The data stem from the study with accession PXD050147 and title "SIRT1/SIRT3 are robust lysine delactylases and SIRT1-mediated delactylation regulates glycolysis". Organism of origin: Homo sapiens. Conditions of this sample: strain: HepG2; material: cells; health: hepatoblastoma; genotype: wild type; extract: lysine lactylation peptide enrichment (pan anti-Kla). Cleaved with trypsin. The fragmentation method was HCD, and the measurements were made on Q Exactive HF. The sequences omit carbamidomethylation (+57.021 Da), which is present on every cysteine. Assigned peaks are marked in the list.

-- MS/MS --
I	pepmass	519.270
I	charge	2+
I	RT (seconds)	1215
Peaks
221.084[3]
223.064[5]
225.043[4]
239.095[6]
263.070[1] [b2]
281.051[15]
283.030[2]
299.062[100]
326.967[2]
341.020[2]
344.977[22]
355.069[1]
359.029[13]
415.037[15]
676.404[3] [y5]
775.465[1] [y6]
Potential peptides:
1. M(ox)DVSK(lac)ITR (very low)